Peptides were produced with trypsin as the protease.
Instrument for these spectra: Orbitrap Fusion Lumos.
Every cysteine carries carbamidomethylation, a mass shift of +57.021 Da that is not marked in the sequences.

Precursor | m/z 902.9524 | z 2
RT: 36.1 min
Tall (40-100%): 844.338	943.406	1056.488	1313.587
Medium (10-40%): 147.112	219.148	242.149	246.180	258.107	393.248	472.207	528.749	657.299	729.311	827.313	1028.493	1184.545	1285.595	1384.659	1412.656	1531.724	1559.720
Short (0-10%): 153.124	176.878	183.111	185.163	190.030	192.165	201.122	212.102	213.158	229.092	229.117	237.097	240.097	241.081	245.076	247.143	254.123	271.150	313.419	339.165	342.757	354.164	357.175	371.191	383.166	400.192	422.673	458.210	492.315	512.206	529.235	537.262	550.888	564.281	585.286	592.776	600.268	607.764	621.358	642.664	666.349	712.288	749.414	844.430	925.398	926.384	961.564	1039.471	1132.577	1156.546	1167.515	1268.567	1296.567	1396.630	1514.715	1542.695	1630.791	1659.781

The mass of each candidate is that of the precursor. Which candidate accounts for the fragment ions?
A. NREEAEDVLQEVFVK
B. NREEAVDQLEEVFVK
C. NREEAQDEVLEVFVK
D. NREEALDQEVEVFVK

A. Series b and y, matched ions: 24 for A, 15 for B, 15 for C and 15 for D.

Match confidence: very high
Marked peaks: {"147.112": "y1", "185.163": "int. VL-CO", "201.122": "int. EV-CO", "213.158": "int. VL", "219.148": "int. VF-CO", "229.117": "int. EV", "240.097": "int. QE-H2O", "242.149": "int. LQ", "245.076": "int. ED", "246.180": "y2", "247.143": "int. VF", "254.123": "b2-NH3", "258.107": "int. QE", "271.150": "b2", "339.165": "int. QEV-H2O", "357.175": "int. QEV", "371.191": "int. LQE", "383.166": "b3-NH3", "393.248": "y3", "400.192": "b3", "422.673": "b7++", "472.207": "b8++", "492.315": "y4", "512.206": "b4-NH3", "528.749": "b9++", "529.235": "b4", "592.776": "b10++", "600.268": "b5", "621.358": "y5", "657.299": "b11++", "712.288": "b6-NH3", "729.311": "b6", "749.414": "y6", "827.313": "b7-NH3", "844.338": "b7", "925.398": "b8-H2O", "926.384": "b8-NH3", "943.406": "b8", "961.564": "y8", "1028.493": "a9", "1039.471": "b9-NH3", "1056.488": "b9", "1156.546": "a10", "1167.515": "b10-NH3", "1184.545": "b10", "1285.595": "a11", "1296.567": "b11-NH3", "1313.587": "b11", "1384.659": "a12", "1412.656": "b12", "1531.724": "a13", "1542.695": "b13-NH3", "1559.720": "b13"}